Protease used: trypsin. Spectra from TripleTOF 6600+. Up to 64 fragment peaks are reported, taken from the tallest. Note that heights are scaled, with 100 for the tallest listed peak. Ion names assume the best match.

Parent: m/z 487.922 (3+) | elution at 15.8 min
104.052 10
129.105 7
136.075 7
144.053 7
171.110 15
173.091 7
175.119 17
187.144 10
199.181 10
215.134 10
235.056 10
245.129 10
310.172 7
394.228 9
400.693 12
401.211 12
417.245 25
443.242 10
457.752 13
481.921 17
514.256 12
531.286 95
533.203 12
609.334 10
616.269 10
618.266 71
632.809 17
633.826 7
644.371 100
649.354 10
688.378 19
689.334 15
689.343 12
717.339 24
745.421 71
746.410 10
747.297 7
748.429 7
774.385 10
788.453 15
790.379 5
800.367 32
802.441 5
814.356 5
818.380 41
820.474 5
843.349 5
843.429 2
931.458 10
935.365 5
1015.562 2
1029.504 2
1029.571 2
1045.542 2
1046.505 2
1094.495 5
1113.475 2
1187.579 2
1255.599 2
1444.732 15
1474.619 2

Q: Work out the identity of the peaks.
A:
104.052  imm(M)
175.119  y1
400.693  b7-H2O++
417.245  y3
481.921  p-H2O+++
514.256  y4-NH3
531.286  y4
618.266  b5
644.371  y5
689.343  a6
717.339  b6
745.421  y6
800.367  b7-H2O
818.380  b7
931.458  b8

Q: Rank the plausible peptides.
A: SREMNVTINIER - 0.99